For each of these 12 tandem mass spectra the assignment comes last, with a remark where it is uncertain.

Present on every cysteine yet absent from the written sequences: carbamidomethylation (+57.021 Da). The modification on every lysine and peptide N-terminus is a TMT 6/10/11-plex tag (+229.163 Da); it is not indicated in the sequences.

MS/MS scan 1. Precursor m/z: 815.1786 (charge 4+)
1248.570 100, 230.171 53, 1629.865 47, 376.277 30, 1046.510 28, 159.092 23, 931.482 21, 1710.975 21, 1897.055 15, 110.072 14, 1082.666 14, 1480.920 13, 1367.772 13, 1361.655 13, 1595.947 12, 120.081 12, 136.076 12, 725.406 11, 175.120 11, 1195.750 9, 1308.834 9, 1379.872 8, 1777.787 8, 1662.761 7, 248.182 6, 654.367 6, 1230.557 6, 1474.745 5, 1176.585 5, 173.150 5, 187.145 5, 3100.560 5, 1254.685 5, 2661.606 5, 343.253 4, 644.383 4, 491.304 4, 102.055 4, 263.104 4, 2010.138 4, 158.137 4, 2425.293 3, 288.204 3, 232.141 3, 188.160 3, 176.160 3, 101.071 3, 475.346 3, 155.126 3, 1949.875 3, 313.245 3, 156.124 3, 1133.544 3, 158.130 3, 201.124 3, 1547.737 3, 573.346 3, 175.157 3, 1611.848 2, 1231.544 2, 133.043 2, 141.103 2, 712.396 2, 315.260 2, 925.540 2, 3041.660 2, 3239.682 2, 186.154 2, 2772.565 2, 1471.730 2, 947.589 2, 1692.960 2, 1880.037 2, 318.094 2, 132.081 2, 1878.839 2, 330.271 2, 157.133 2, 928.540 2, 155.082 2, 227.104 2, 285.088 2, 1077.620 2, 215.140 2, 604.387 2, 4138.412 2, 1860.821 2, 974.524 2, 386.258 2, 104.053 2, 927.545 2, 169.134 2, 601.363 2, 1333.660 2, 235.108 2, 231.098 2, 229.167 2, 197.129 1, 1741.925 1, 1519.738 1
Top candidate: RGTGQSDDSDIWDDTALIKAYDK
Confidence: confident, 99%
Mods: only the fixed ones | Precursor mass error: +1.0 ppm | Matched intensity: 64% | Precursor neutral mass: 3256.685 Da
Peak assignments:
mz,ion
101.071,imm. Q
136.076,imm. Y
159.092,imm. W
230.171,tag ion
235.108,int(AY)
318.094,int(SDD)
376.277,y1
491.304,y2
601.363,b4
654.367,y3
712.396,b5-NH3
725.406,y4
931.482,b7
1046.510,b8
1082.666,y5
1133.544,b9
1195.750,y6
1230.557,b10-H2O
1231.544,b10-NH3
1248.570,b10
1308.834,y7
1333.660,a11
1361.655,b11
1379.872,y8
1480.920,y9
1519.738,a12
1547.737,b12
1595.947,y10
1662.761,b13
1692.960,y11-H2O
1710.975,y11
1777.787,b14
1860.821,b15-H2O
1878.839,b15
1880.037,y12-NH3
1897.055,y12
1949.875,b16
2010.138,y13

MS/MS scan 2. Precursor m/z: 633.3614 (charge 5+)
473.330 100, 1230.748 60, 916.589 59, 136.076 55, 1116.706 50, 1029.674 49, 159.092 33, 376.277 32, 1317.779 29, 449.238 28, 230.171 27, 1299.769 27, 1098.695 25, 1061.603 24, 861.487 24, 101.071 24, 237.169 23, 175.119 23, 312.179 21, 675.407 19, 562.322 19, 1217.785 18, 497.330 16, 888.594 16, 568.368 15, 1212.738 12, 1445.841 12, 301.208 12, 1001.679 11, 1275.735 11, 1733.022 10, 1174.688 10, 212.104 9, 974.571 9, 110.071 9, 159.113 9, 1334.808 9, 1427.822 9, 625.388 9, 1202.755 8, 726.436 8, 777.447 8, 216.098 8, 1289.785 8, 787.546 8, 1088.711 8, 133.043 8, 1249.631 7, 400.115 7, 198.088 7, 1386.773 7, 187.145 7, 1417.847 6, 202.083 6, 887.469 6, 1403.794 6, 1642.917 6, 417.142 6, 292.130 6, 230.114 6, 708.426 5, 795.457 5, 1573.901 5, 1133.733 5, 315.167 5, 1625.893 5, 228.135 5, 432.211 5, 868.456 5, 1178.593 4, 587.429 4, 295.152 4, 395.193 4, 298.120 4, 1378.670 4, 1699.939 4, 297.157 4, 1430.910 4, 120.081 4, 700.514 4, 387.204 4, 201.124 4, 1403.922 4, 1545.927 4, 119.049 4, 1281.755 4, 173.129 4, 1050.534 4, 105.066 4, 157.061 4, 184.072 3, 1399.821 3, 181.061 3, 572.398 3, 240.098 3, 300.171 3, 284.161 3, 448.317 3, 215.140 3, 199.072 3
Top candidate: KLSELSNSQQSVQTLSLWLIHHR
Confidence: confident, 99%
Mods: only the fixed ones | Precursor mass error: -0.3 ppm | Matched intensity: 64% | Precursor neutral mass: 3161.771 Da
Peak assignments:
mz,ion
101.071,imm. Q
110.071,imm. H
159.092,imm. W
173.129,int(LS-CO)
175.119,y1
184.072,int(SN-H2O)
187.145,int(TL-CO)
198.088,int(SQ-H2O)
201.124,int(LS)
202.083,int(SN)
212.104,int(QT-H2O)
215.140,int(TL)
216.098,int(SQ)
228.135,int(VQ)
230.114,int(QT)
230.171,tag ion
295.152,y2-NH3
297.157,int(LSN-H2O)
300.171,int(LW)
312.179,y2
315.167,int(LSN)
387.204,int(SLW)
432.211,y3-NH3
449.238,y3
562.322,y4
587.429,b1
675.407,y5
700.514,b2
787.546,b3
795.457,y13²⁺
861.487,y6
888.594,a4
916.589,b4
974.571,y7
1001.679,a5
1029.674,b5
1061.603,y8
1088.711,a6
1098.695,b6-H2O
1116.706,b6
1174.688,y9
1202.755,a7
1212.738,b7-H2O
1230.748,b7
1275.735,y10
1289.785,a8
1299.769,b8-H2O
1317.779,b8
1386.773,y11-NH3
1403.794,y11
1417.847,a9
1427.822,b9-H2O
1445.841,b9
1573.901,b10
1642.917,b11-H2O
1699.939,y14-H2O

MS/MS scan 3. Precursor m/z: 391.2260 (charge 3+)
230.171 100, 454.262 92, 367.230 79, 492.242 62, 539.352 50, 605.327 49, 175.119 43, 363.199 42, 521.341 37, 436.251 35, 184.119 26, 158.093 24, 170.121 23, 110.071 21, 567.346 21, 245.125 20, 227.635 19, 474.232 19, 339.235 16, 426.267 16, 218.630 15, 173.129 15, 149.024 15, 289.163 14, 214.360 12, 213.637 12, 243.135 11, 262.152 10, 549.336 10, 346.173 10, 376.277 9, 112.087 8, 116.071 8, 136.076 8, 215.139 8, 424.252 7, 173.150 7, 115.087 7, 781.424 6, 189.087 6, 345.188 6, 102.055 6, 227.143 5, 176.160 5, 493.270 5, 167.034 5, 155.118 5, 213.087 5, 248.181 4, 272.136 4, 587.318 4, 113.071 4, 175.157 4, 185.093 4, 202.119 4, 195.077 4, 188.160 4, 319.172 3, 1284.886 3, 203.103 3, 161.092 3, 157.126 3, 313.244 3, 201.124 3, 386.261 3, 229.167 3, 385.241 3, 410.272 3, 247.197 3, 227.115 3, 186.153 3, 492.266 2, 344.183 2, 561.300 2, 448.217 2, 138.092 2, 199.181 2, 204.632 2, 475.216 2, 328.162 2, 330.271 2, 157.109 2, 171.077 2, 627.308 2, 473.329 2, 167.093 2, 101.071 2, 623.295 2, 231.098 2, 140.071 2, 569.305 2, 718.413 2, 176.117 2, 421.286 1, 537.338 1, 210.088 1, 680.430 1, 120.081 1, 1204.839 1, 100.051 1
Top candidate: HSIIETSR
Confidence: confident, 99%
Mods: only the fixed ones | Precursor mass error: +0.2 ppm | Matched intensity: 75% | Precursor neutral mass: 1170.656 Da
Peak assignments:
mz,ion
102.055,imm. E
110.071,imm. H
112.087,imm. R-NH3
157.109,y1-H2O
158.093,y1-NH3
161.092,int(TS-CO)
171.077,int(TS-H2O)
173.129,int(SI-CO)
175.119,y1
184.119,b1²⁺
189.087,int(TS)
201.124,int(SI)
203.103,int(ET-CO)
213.087,int(ET-H2O)
215.139,int(IE-CO)
218.630,b2-H2O²⁺
227.635,b2²⁺
230.171,tag ion
231.098,int(ET)
243.135,int(IE)
245.125,y2-NH3
262.152,y2
339.235,a1
344.183,int(IET)
345.188,y3-H2O
346.173,y3-NH3
363.199,y3
367.230,b1
426.267,a2
436.251,b2-H2O
454.262,b2
474.232,y4-H2O
475.216,y4-NH3
492.242,y4
539.352,a3
549.336,b3-H2O
567.346,b3
587.318,y5-H2O
605.327,y5
680.430,b4
718.413,y6

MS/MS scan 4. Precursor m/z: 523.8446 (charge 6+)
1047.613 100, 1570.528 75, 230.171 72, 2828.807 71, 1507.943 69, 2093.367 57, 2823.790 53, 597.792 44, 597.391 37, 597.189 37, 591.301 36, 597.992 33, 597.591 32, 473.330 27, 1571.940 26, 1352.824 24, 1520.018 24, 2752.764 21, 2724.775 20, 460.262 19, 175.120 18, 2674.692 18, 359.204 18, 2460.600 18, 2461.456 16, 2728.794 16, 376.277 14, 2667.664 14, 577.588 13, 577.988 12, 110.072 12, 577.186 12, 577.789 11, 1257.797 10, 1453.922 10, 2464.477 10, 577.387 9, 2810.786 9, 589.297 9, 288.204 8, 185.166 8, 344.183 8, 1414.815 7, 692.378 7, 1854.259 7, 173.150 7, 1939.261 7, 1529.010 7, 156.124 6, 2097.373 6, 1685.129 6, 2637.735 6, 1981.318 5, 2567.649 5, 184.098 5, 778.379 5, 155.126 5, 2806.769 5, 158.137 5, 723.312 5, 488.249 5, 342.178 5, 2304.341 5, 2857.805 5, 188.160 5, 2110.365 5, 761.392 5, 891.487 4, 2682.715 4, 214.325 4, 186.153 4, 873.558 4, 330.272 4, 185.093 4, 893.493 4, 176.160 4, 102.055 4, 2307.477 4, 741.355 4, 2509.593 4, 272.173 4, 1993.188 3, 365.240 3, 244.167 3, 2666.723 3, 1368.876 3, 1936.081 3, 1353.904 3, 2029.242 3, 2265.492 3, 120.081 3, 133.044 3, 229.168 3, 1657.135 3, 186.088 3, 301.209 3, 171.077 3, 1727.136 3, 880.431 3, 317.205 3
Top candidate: unknown
Precursor neutral mass: 3137.024 Da

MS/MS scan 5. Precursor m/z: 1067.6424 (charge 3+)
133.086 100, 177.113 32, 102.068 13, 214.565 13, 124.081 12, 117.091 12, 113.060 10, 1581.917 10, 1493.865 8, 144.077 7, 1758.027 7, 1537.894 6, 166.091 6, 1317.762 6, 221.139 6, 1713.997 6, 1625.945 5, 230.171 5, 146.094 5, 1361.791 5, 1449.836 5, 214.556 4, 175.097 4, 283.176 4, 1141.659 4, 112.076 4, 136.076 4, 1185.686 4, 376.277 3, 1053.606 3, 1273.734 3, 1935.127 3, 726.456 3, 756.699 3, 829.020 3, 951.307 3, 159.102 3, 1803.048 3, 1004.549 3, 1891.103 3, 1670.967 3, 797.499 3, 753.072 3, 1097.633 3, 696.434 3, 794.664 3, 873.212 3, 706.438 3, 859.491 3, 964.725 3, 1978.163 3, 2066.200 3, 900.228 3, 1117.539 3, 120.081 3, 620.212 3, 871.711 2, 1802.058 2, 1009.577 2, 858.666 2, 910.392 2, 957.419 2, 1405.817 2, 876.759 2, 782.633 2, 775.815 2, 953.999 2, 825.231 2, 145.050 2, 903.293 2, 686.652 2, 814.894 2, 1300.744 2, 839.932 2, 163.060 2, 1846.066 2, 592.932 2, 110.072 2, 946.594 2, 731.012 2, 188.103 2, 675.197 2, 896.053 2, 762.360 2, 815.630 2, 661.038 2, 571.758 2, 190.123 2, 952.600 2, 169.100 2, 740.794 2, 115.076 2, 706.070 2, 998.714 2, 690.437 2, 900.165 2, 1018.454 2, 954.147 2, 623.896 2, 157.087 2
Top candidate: none found
Precursor neutral mass: 3199.905 Da

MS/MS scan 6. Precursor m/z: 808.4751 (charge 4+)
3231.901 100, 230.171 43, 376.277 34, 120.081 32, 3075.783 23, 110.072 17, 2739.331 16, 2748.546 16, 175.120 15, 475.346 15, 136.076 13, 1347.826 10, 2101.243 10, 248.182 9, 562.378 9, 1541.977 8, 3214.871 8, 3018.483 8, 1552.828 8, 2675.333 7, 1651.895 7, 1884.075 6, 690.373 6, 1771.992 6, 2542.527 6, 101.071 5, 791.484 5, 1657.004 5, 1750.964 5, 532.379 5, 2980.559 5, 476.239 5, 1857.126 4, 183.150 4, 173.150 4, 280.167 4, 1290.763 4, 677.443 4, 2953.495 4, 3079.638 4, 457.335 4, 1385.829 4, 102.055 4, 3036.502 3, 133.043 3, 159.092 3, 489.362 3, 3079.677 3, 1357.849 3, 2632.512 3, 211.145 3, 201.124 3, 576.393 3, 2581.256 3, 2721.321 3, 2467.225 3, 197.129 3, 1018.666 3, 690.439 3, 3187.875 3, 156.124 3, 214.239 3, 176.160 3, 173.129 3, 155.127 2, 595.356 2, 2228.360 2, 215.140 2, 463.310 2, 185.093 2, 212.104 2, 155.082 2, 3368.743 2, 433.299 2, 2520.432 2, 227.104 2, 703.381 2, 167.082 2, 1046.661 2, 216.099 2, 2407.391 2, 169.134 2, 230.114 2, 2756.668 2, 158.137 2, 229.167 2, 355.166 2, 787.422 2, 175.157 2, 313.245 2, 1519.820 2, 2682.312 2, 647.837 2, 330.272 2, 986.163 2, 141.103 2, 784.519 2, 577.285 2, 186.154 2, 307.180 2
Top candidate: MDTLPIQKQEQIPLTYIVEKR
Confidence: probable, 90%
Mods: only the fixed ones | Precursor mass error: -0.1 ppm | Matched intensity: 19% | Precursor neutral mass: 3229.871 Da
Peak assignments:
mz,ion
101.071,imm. Q
102.055,imm. E
136.076,imm. Y
175.120,y1
230.171,tag ion
476.239,b2
532.379,y2
577.285,b3
690.373,b4
787.422,b5
1347.826,y9
1385.829,b8
1884.075,b12

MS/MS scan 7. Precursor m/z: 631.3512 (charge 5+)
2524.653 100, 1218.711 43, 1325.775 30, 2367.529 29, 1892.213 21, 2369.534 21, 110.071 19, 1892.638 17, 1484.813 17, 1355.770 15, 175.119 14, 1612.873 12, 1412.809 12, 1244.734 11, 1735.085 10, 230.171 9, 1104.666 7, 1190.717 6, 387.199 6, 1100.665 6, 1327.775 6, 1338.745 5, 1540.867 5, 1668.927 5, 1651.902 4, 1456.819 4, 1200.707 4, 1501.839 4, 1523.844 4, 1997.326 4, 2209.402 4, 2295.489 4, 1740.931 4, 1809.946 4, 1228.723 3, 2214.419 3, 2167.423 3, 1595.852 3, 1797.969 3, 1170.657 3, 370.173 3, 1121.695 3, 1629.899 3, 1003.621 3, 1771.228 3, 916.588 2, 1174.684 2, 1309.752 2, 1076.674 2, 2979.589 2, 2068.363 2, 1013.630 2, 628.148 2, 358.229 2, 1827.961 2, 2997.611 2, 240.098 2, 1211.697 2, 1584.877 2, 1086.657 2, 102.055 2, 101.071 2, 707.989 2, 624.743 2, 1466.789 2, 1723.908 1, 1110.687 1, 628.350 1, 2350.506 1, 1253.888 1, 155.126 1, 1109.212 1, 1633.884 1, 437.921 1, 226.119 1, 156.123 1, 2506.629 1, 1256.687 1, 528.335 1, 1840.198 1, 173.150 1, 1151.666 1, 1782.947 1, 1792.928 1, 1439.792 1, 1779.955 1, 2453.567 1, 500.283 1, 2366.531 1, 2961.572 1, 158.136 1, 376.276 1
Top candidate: IKSESTNHEQQSPQSGKVIPDR
Confidence: confident, 99%
Mods: only the fixed ones | Precursor mass error: +0.1 ppm | Matched intensity: 49% | Precursor neutral mass: 3151.720 Da
Peak assignments:
mz,ion
101.071,imm. Q
102.055,imm. E
110.071,imm. H
175.119,y1
226.119,int(PQ)
230.171,tag ion
370.173,y3-NH3
387.199,y3
500.283,y4
916.588,b4
1003.621,b5
1013.630,y7
1076.674,a6
1086.657,b6-H2O
1100.665,y8
1104.666,b6
1190.717,a7
1200.707,b7-H2O
1211.697,y9-NH3
1218.711,b7
1228.723,y9
1325.775,y10
1327.775,a8
1338.745,b8-NH3
1355.770,b8
1412.809,y11
1456.819,a9
1484.813,b9
1523.844,y12-NH3
1540.867,y12
1584.877,a10
1595.852,b10-NH3
1612.873,b10
1651.902,y13-NH3
1668.927,y13
1723.908,b11-NH3
1740.931,b11
1779.955,y14-H2O
1797.969,y14
1809.946,b12-H2O
1827.961,b12
2961.572,b21-NH3

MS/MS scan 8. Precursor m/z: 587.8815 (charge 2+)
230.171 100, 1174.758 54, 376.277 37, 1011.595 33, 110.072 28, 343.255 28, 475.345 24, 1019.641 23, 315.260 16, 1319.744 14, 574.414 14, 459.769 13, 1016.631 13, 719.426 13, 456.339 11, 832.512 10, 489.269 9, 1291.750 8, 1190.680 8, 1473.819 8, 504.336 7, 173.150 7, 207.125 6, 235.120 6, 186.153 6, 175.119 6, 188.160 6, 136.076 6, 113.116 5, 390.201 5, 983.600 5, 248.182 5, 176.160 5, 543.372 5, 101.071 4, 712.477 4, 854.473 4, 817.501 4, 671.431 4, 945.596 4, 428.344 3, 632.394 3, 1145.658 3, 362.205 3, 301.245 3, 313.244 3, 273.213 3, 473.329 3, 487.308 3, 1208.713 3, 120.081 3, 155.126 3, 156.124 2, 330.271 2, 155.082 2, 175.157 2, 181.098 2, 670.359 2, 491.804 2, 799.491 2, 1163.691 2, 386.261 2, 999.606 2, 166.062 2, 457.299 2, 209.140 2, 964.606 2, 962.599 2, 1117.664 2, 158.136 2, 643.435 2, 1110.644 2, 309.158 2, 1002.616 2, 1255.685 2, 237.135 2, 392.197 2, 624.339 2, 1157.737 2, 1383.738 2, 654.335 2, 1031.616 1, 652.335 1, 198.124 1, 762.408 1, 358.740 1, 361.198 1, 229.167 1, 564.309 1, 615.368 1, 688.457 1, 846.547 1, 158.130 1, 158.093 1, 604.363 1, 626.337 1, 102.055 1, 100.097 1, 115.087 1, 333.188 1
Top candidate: unknown
Precursor neutral mass: 1173.748 Da

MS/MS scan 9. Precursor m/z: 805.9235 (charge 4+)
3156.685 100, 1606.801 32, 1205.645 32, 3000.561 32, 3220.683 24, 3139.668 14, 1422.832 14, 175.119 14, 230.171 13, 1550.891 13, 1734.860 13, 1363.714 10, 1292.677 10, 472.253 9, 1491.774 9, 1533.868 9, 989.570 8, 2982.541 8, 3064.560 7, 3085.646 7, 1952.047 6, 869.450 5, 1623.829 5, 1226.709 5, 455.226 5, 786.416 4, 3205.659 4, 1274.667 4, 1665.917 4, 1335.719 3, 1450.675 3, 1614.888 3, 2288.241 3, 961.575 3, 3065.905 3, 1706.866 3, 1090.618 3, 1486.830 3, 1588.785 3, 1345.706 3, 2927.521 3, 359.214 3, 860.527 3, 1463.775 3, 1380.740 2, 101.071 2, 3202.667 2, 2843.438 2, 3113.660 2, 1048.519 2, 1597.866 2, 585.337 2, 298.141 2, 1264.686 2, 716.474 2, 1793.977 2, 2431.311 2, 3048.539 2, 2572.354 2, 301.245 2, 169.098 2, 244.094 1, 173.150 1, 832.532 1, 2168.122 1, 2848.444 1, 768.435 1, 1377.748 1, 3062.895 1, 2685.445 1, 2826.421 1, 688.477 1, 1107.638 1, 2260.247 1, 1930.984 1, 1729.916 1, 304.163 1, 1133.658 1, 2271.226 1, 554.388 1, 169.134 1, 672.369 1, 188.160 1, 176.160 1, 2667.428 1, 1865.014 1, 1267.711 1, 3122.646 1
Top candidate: EKGSETDSAQDQPVKM[Oxidation]NSLPAER
Confidence: confident, 99%
Mods: oxidation on M16 | Precursor mass error: -0.0 ppm | Matched intensity: 56% | Precursor neutral mass: 3219.665 Da
Peak assignments:
mz,ion
101.071,imm. Q
175.119,y1
230.171,tag ion
298.141,int(PAE)
304.163,y2
359.214,b1
455.226,y4-NH3
472.253,y4
554.388,int(PVK)
585.337,y5
672.369,y6
688.477,a2
716.474,b2
786.416,y7
832.532,a4
860.527,b4
869.450,y8-CH4SO
961.575,a5
989.570,b5
1090.618,b6
1205.645,b7
1226.709,y9-CH4SO
1264.686,a8
1274.667,b8-H2O
1292.677,b8
1335.719,a9
1345.706,b9-H2O
1363.714,b9
1422.832,y11-CH4SO
1463.775,a10
1486.830,y11
1491.774,b10
1550.891,y12-CH4SO
1588.785,b11-H2O
1597.866,y12-NH3
1606.801,b11
1614.888,y12
1665.917,y13-CH4SO
1706.866,a12
1729.916,y13
1734.860,b12
1793.977,y14-CH4SO
1865.014,y15-CH4SO
1930.984,b14
1952.047,y16-CH4SO
2168.122,y18-CH4SO
2260.247,a15
2271.226,b15-NH3
2288.241,b15
2572.354,b18-CH4SO
2685.445,b19-CH4SO
3220.683,parent

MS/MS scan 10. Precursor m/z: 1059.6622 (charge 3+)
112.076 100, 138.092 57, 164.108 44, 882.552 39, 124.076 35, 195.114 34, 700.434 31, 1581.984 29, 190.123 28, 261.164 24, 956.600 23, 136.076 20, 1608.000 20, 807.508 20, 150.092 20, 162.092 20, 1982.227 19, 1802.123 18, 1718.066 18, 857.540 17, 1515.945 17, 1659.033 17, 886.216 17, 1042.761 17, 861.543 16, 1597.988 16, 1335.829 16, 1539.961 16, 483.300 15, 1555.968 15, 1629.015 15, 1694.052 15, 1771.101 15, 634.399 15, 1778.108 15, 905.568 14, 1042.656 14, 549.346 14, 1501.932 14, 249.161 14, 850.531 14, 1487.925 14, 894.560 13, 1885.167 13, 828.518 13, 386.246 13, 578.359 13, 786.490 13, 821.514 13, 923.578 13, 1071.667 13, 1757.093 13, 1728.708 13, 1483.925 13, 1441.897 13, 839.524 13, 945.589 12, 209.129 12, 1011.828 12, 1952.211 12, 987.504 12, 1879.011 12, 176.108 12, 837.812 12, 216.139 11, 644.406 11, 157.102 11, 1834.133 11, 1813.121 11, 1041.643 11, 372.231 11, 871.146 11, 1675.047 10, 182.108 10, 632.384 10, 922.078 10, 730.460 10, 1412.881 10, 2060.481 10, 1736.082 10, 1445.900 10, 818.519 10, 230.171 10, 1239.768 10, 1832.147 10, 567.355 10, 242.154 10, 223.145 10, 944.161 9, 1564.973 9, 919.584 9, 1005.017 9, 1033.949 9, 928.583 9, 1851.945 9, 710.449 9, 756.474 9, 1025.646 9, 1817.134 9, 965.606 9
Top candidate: LMRVGLALILVGHVNLLLGAVLHGTVLR
Confidence: possible, 45%
Other candidates: something else (possible, 55%)
Precursor neutral mass: 3175.965 Da
Peak assignments:
mz,ion
230.171,tag ion
483.300,y9²⁺
786.490,b5
882.552,b6-NH3
894.560,y8
945.589,y27³⁺
956.600,b16-NH3²⁺
965.606,y9
1239.768,b22-NH3²⁺
1501.932,b27²⁺
1694.052,y16-H2O

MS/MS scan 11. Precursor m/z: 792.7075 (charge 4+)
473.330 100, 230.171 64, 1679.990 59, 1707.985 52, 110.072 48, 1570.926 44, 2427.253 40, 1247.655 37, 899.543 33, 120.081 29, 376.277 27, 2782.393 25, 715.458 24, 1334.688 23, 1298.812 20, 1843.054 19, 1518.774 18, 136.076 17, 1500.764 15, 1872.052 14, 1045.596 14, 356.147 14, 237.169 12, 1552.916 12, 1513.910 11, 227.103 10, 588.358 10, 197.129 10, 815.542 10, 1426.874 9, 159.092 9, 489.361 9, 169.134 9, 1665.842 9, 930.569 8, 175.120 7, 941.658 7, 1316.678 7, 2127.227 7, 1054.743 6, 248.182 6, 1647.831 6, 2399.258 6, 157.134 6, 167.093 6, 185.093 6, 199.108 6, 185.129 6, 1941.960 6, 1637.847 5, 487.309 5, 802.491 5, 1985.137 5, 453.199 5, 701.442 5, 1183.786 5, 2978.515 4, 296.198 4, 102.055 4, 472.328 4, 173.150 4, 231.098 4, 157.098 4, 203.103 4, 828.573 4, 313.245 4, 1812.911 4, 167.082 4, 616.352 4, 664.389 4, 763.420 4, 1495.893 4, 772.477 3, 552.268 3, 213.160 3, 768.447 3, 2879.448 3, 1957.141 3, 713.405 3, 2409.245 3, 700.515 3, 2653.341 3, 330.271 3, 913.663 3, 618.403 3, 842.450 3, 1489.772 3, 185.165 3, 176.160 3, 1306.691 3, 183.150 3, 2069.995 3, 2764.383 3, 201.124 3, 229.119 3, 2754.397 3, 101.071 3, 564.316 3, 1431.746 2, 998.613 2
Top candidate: IKQIIEDQSGHYIWVPSPEKL
Confidence: confident, 99%
Mods: only the fixed ones | Precursor mass error: +0.3 ppm | Matched intensity: 41% | Precursor neutral mass: 3166.801 Da
Peak assignments:
mz,ion
101.071,imm. Q
102.055,imm. E
110.072,imm. H
136.076,imm. Y
159.092,imm. W
230.171,tag ion
489.361,y2
618.403,y3
700.515,b2
715.458,y4
768.447,int(PSPEK)
802.491,y5
828.573,b3
899.543,y6
913.663,a4
941.658,b4
998.613,y7
1054.743,b5
1183.786,b6
1298.812,b7
1426.874,b8
1495.893,b9-H2O
1513.910,b9
1552.916,b10-H2O
1570.926,b10
1679.990,a11
1707.985,b11

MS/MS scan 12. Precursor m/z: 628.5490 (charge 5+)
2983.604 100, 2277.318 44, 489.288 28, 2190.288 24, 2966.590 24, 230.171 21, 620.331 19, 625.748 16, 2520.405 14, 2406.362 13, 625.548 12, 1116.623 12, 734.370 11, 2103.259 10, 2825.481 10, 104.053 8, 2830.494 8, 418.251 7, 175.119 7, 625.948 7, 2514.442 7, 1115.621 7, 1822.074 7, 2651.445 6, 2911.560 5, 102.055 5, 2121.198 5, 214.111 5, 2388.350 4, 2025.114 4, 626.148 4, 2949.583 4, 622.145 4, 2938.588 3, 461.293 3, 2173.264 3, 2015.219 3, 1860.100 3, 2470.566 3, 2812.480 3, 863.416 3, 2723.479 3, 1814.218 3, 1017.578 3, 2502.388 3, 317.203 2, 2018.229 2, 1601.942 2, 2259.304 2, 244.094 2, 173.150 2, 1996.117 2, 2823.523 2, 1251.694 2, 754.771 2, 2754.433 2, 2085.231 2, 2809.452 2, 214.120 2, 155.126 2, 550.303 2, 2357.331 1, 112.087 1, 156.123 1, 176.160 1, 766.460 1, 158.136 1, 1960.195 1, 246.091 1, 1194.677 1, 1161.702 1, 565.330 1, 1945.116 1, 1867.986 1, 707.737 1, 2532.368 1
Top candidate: STAMNESSSGKAGKPPCGATKR
Confidence: probable, 90%
Mods: only the fixed ones | Precursor mass error: -0.3 ppm | Matched intensity: 26% | Precursor neutral mass: 3137.709 Da
Peak assignments:
mz,ion
102.055,imm. E
104.053,imm. M
112.087,imm. R-NH3
175.119,y1
230.171,tag ion
317.203,b1
418.251,b2
461.293,a3
489.288,b3
620.331,b4
734.370,b5
863.416,b6
1115.621,y8
1194.677,y17-NH3²⁺
1251.694,y18-NH3²⁺
2015.219,y13
2085.231,y14-NH3
2259.304,y16-NH3
2388.350,y17-NH3
2502.388,y18-NH3

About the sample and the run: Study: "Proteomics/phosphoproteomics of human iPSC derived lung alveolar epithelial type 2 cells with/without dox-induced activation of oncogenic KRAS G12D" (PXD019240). Source organism: Homo sapiens. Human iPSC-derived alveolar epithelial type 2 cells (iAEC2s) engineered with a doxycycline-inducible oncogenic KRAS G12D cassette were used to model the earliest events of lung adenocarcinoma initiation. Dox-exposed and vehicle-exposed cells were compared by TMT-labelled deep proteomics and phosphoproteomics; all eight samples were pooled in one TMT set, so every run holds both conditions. The digesting enzyme was trypsin. Tandem mass spectra were obtained on Q Exactive HF-X. Multiply charged fragments may be listed at their singly charged m/z, since the data were charge-deconvoluted.